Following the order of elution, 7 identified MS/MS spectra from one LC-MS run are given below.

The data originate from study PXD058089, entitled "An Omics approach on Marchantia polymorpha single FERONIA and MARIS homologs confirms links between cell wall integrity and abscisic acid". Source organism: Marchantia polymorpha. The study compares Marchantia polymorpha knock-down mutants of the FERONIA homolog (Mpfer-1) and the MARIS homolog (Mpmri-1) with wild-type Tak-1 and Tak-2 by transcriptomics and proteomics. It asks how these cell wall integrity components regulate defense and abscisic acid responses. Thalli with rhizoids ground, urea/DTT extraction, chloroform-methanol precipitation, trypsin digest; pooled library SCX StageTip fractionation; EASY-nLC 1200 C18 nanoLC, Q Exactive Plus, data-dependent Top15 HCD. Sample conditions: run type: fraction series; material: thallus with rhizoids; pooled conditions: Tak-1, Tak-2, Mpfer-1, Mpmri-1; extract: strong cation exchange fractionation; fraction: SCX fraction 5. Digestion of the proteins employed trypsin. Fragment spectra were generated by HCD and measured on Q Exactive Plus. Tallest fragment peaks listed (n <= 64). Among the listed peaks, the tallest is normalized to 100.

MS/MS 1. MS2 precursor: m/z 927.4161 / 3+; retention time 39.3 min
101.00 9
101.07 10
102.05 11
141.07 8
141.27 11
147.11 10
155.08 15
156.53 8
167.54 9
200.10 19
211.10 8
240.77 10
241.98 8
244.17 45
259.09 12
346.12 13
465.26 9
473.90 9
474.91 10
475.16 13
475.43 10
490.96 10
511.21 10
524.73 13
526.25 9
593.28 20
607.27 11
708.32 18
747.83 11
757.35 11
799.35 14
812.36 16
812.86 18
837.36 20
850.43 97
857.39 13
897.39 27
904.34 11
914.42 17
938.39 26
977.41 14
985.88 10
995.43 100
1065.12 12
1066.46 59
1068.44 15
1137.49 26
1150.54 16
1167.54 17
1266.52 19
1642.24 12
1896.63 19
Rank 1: QAAQEKEEPGVSEEEAAGTEDSETTR selected as M+2
Conf.: probable, 90%
Order taken from the database: Q1-A2, A3-E8, P9-V11, S12-E14, S22-R26
Ions assigned: [(593.28, "y5"), (708.32, "y6"), (837.36, "y7"), (938.39, "y8"), (995.43, "y9"), (1066.46, "y10"), (1137.49, "y11"), (1266.52, "y12"), (200.10, "b2"), (914.42, "b8"), (1167.54, "b11"), (977.41, "y9-H2O"), (524.73, "y10-H2O^2"), (511.21, "b5-NH3"), (897.39, "b8-NH3"), (1150.54, "b11-NH3"), (747.83, "b14-H2O^2"), (812.36, "b15-H2O^2"), (812.86, "b15-NH3^2"), (101.07, "a1"), (155.08, "internal PG"), (259.09, "internal EE"), (346.12, "internal SEE"), (475.16, "internal SEEE"), (102.05, "immonium E")]

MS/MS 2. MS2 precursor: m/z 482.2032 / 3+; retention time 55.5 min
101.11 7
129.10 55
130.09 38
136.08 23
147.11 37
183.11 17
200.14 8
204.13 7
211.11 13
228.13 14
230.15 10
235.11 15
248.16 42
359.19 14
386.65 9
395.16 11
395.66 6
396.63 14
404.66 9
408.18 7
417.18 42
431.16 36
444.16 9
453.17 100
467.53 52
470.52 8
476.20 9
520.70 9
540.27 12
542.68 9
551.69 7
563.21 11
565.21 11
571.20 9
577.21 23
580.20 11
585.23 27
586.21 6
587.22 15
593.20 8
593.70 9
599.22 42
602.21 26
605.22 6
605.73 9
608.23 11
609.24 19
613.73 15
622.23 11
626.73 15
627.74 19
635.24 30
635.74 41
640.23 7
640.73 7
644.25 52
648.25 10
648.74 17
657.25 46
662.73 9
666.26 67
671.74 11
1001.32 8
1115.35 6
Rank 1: LNYYTPDYETK, carrying a calcium ion in place of two protons (+37.947 Da) at an undetermined site
Conf.: probable, 90%
Ions assigned: [(147.11, "y1"), (248.16, "y2"), (540.27, "y4"), (609.24, "y9^2"), (666.26, "y10^2"), (228.13, "b2"), (129.10, "y1-H2O"), (130.09, "y1-NH3"), (230.15, "y2-H2O"), (359.19, "y3-H2O"), (386.65, "y6-H2O^2"), (657.25, "y10-H2O^2"), (211.11, "b2-NH3"), (200.14, "a2"), (476.20, "p-H2O^3"), (101.11, "immonium K"), (136.08, "immonium Y")]

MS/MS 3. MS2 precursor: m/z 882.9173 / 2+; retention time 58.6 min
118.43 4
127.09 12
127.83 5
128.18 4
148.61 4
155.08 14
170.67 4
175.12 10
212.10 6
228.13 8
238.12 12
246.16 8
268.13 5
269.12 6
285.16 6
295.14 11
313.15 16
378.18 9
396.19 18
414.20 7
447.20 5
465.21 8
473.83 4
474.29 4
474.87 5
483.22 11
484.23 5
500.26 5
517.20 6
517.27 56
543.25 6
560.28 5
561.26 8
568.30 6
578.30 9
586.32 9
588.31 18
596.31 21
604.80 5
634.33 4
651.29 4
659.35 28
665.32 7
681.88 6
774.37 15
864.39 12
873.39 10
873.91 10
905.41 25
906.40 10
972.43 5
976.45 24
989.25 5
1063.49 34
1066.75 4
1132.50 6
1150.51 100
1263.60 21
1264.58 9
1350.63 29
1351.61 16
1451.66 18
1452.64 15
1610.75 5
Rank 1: GPGTTSISSAMDAAPSSAR selected as M+1
Conf.: secure, 99%
Order taken from the database: G1-P2, P15-S17
Ions assigned: [(175.12, "y1"), (246.16, "y2"), (517.27, "y5"), (588.31, "y6"), (659.35, "y7"), (774.37, "y8"), (905.41, "y9"), (976.45, "y10"), (1063.49, "y11"), (1150.51, "y12"), (1263.60, "y13"), (1350.63, "y14"), (1451.66, "y15"), (155.08, "b2"), (212.10, "b3"), (313.15, "b4"), (414.20, "b5"), (1132.50, "y12-H2O"), (295.14, "b4-H2O"), (396.19, "b5-H2O"), (483.22, "b6-H2O"), (596.31, "b7-H2O"), (127.09, "a2"), (285.16, "a4"), (873.39, "p-H2O^2"), (873.91, "p-NH3^2")]

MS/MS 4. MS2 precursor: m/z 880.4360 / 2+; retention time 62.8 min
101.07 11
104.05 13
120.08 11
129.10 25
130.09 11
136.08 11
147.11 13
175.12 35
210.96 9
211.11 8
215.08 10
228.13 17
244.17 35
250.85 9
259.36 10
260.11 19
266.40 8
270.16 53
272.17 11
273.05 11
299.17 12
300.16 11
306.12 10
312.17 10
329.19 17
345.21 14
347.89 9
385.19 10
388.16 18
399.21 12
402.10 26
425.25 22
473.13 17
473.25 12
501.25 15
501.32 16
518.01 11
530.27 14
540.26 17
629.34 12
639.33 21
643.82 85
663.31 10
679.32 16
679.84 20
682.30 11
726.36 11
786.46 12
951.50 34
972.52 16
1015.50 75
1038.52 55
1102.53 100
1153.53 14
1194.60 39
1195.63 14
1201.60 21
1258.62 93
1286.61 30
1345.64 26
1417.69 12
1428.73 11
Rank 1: GAMAGLGVSPSQM[Oxidation]GVAGPR selected as M+1
Conf.: secure, 98%
Order taken from the database: G1-M3, P10-A16
Ions assigned: [(175.12, "y1"), (272.17, "y2"), (329.19, "y3"), (1015.50, "y10"), (1102.53, "y11"), (1201.60, "y12"), (1258.62, "y13"), (1428.73, "y15"), (260.11, "b3"), (388.16, "b5"), (501.25, "b6"), (312.17, "y3-NH3"), (951.50, "y10-CH4SO"), (540.26, "b7-H2O"), (639.33, "b8-H2O"), (726.36, "b9-H2O"), (101.07, "a2"), (473.25, "a6"), (228.13, "internal GLG"), (299.17, "internal AGLG"), (104.05, "immonium M")]

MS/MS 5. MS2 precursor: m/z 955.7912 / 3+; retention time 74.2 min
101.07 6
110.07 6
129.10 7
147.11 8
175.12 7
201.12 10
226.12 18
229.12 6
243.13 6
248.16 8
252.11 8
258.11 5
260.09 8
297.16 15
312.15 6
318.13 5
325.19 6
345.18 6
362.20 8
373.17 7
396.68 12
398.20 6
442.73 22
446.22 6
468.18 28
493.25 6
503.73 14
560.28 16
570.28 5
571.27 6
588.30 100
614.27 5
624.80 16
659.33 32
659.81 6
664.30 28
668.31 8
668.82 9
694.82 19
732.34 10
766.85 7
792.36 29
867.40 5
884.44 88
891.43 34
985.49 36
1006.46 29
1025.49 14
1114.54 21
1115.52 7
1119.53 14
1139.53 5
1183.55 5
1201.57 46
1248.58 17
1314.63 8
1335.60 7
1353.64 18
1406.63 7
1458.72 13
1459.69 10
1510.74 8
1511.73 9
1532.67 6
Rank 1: HNTDPVQVDLESAGSLSETPQAPENTK selected as M+1
Conf.: secure, 99%
Order taken from the database: H1-N2, T3-D4, P5-V6, A13-G14, S15-L16, P20-Q21, P23-E24
Ions assigned: [(147.11, "y1"), (248.16, "y2"), (362.20, "y3"), (588.30, "y5"), (659.33, "y6"), (884.44, "y8"), (442.73, "y8^2"), (985.49, "y9"), (493.25, "y9^2"), (1114.54, "y10"), (1201.57, "y11"), (252.11, "b2"), (468.18, "b4"), (664.30, "b6"), (792.36, "b7"), (396.68, "b7^2"), (891.43, "b8"), (446.22, "b8^2"), (1006.46, "b9"), (503.73, "b9^2"), (1119.53, "b10"), (560.28, "b10^2"), (1248.58, "b11"), (624.80, "b11^2"), (668.31, "b12^2"), (732.34, "b14^2"), (129.10, "y1-H2O"), (345.18, "y3-NH3"), (570.28, "y5-H2O"), (571.27, "y5-NH3"), (1183.55, "y11-H2O"), (1511.73, "y15-H2O"), (694.82, "b13-H2O^2"), (766.85, "b15-H2O^2"), (867.40, "b17-NH3^2"), (201.12, "internal SL"), (226.12, "internal PQ"), (229.12, "internal DL"), (243.13, "internal LE"), (297.16, "internal PQA"), (312.15, "internal DPV"), (318.13, "internal SET"), (325.19, "internal PVQ"), (398.20, "internal TPQA"), (101.07, "immonium Q"), (110.07, "immonium H")]

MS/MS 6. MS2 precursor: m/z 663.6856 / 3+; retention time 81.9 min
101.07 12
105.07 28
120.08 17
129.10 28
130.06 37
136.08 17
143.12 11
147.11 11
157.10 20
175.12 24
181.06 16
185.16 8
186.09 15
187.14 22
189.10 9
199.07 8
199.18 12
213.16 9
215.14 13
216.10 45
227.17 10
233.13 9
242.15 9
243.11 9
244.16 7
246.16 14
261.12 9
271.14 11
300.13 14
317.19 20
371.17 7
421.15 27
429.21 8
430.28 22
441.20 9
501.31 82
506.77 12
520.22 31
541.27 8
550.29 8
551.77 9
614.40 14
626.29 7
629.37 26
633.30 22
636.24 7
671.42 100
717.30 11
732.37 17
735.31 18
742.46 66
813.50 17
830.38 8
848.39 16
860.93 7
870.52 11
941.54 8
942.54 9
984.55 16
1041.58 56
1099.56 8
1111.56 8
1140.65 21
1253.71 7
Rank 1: SQPYC[Carbamidomethyl]VIVGGGQAGIALAAR selected as M+1
Conf.: secure, 99%
From protein: indole-3-pyruvate monooxygenase (Mp_6g01420, A0AAF6BME2)
Order taken from the database: S1-Q2, P3-C5
Ions assigned: [(175.12, "y1"), (246.16, "y2"), (317.19, "y3"), (430.28, "y4"), (501.31, "y5"), (614.40, "y6"), (671.42, "y7"), (742.46, "y8"), (870.52, "y9"), (984.55, "y11"), (1041.58, "y12"), (1140.65, "y13"), (1253.71, "y14"), (216.10, "b2"), (636.24, "b5"), (735.31, "b6"), (848.39, "b7"), (199.07, "b2-NH3"), (717.30, "b6-H2O"), (830.38, "b7-H2O"), (129.10, "internal VG-CO"), (157.10, "internal VG"), (185.16, "internal VI-CO"), (186.09, "internal GQ"), (213.16, "internal VI"), (233.13, "internal PY-CO"), (242.15, "internal AGI"), (243.11, "internal GGQ"), (261.12, "internal PY"), (271.14, "internal VGGG"), (300.13, "internal GGGQ"), (421.15, "internal PYC[Carbamidomethyl]"), (520.22, "internal PYC[Carbamidomethyl]V"), (633.30, "internal PYC[Carbamidomethyl]VI"), (732.37, "internal PYC[Carbamidomethyl]VIV"), (101.07, "immonium Q"), (136.08, "immonium Y")]

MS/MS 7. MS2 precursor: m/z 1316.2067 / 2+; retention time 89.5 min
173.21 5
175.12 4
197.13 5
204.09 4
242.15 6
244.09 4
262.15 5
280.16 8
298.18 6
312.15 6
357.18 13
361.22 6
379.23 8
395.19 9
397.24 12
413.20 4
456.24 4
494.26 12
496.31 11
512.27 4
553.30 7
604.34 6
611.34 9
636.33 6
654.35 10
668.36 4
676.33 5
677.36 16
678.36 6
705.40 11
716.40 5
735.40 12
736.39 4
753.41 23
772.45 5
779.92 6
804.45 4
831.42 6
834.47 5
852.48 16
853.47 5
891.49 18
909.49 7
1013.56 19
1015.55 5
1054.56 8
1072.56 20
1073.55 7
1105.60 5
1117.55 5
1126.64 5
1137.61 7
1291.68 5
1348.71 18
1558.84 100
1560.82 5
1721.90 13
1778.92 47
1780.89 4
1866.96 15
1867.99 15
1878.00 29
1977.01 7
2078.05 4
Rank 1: LQDPVTVVGYPIGGETISVTSGVVSR selected as M+1
Conf.: secure, 99%
Order taken from the database: L1-Q2, P4-V5, P11-I12, G14-E15, T16-I17, S21-V23
Ions assigned: [(175.12, "y1"), (262.15, "y2"), (361.22, "y3"), (604.34, "y6"), (705.40, "y7"), (804.45, "y8"), (891.49, "y9"), (1105.60, "y11"), (1291.68, "y13"), (1348.71, "y14"), (1558.84, "y16"), (779.92, "y16^2"), (1721.90, "y17"), (1778.92, "y18"), (1878.00, "y19"), (1137.61, "y23^2"), (242.15, "b2"), (357.18, "b3"), (553.30, "b5"), (654.35, "b6"), (753.41, "b7"), (852.48, "b8"), (909.49, "b9"), (1072.56, "b10"), (636.33, "b6-H2O"), (735.40, "b7-H2O"), (736.39, "b7-NH3"), (834.47, "b8-H2O"), (1054.56, "b10-H2O"), (197.13, "internal PV"), (244.09, "internal QD"), (280.16, "internal PVT-H2O"), (298.18, "internal PVT"), (312.15, "internal DPV"), (397.24, "internal PVTV"), (413.20, "internal DPVT"), (496.31, "internal PVTVV")]